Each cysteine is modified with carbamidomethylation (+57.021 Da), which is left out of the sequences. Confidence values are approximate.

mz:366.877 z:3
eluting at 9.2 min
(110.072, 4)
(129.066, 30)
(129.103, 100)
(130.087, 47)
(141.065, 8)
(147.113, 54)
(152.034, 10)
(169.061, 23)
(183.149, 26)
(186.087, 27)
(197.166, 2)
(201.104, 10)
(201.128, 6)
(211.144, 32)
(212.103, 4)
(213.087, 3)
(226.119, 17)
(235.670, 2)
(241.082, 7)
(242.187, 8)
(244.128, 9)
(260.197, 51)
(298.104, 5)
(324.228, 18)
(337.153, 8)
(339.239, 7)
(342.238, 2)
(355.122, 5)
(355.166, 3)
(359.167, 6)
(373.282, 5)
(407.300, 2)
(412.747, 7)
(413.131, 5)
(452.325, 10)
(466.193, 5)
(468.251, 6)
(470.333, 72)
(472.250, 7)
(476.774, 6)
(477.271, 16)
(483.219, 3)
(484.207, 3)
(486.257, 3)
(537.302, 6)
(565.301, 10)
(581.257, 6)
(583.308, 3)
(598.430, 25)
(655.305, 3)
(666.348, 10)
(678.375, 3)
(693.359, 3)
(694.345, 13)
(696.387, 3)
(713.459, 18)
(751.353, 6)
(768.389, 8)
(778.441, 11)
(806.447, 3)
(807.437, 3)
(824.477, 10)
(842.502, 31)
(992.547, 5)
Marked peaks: 147.113 is y1, 260.197 is y2, 373.282 is y3, 470.333 is y4, 235.670 is y4++, 598.430 is y5, 713.459 is y6, 842.502 is y7, 129.066 is b2, 129.103 is y1-H2O, 130.087 is y1-NH3, 242.187 is y2-H2O, 452.325 is y4-H2O, 412.747 is y7-H2O++, 476.774 is y8-H2O++, 477.271 is y8-NH3++, 355.166 is b7-NH3++, 468.251 is b9-NH3++, 183.149 is internal PI-CO, 186.087 is internal GQ, 211.144 is internal PI, 244.128 is internal DK, 324.228 is internal PIL, 339.239 is internal KPI
Peptide: AGQEDKPILK
Estimated confidence: 0.99
Modified residues: none
Calculated mass: 1097.6081 Da
Matched intensity: 71%
Bonds covered: 8 of 9
Neutral mass: 1097.609 Da

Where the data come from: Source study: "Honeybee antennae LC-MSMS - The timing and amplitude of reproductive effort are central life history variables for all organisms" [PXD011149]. The analysed material came from Apis mellifera. Digestion protease: trypsin. Spectra from Q Exactive.